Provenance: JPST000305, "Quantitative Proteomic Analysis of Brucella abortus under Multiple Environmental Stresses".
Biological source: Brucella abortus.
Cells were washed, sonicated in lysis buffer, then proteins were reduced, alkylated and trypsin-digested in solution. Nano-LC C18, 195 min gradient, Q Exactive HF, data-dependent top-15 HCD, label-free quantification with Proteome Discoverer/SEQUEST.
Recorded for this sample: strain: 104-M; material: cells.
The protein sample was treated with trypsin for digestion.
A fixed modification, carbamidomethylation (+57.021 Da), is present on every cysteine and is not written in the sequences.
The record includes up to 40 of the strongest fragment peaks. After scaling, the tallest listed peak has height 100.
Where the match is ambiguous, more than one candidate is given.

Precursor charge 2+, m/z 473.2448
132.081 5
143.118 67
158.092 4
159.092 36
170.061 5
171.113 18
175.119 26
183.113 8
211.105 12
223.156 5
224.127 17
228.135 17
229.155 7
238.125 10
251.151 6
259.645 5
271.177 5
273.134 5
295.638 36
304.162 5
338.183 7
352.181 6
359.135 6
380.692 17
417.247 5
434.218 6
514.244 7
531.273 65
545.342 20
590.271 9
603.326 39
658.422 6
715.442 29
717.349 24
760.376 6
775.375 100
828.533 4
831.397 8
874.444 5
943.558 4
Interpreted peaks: y(1) +R 175.119, y(2) +E 304.162, y(3) +L 417.247, y(4) +W 603.326, y(6) +GD 775.375, y(7) +V 874.444, b(2) +AV 171.113, b(3) +G 228.135, y(1)-17 158.092, a(2) 143.118, internal GDW 359.135, immonium W 159.092
Putative peptide: AVGDWLER, 0.99
PTMs: none
Precursor error: +3.7 ppm
Matched intensity: 49%
Cleavages seen: 7 of 7
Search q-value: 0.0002
Order not shown by the fragments: none
Probable co-eluting peptide: HLSHDLGLASVLR (3+, m/z 473.27): b(2) 251.151, b(3) 338.183, y(5) 545.342, b(5) 590.271, y(6) 658.422, b(7) 760.376, y(8) 828.533, y(9) 943.558